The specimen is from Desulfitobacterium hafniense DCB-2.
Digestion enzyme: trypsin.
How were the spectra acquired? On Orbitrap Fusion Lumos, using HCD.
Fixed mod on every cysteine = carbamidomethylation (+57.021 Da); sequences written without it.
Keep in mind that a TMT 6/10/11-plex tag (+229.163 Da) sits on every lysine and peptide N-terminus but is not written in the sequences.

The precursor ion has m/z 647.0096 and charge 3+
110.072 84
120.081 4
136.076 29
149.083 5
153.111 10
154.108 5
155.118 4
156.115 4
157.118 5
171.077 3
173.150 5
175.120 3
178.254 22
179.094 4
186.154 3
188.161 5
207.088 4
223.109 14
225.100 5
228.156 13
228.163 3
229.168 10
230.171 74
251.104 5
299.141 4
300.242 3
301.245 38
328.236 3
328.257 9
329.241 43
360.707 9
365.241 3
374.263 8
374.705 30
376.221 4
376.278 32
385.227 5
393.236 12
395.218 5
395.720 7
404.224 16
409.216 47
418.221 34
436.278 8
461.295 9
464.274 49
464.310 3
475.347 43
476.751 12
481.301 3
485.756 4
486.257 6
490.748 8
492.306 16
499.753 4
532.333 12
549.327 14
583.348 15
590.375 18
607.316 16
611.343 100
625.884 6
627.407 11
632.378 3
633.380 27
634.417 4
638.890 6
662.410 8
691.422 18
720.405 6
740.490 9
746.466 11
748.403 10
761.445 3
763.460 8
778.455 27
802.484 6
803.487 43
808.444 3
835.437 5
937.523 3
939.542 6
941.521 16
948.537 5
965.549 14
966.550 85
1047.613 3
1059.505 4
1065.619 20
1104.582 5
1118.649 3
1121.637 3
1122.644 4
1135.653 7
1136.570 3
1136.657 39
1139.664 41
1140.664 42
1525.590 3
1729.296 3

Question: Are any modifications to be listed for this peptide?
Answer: No reportable modification.

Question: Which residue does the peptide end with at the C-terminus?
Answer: Lysine, written K.

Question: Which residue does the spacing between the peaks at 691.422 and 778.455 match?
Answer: Delta = 87.033; match: serine (S) (residue mass 87.032).

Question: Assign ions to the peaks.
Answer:
- 376.278: y1
- 475.347: y2
- 590.375: y3
- 691.422: y4
- 778.455: y5
- 941.521: y6
- 1104.582: y7
- 393.236: b1
- 464.274: b2
- 611.343: b3
- 748.403: b4
- 374.705: b4^2
- 835.437: b5
- 418.221: b5^2
- 499.753: b6^2
- 409.216: b5-H2O^2
- 490.748: b6-H2O^2
- 365.241: a1
- 436.278: a2
- 583.348: a3
- 720.405: a4
- 207.088: int HS-H2O
- 223.109: int SY-CO
- 225.100: int HS
- 251.104: int SY
- 110.072: H immonium
- 120.081: F immonium
- 136.076: Y immonium
- 230.171: intact tag

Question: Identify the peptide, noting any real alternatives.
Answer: {"YAFHSYYSTDVK": 0.99}

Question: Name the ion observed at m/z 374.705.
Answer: Ion b4^2 is the peak at m/z 374.705: the first 4 residues (YAFH), charge 2+.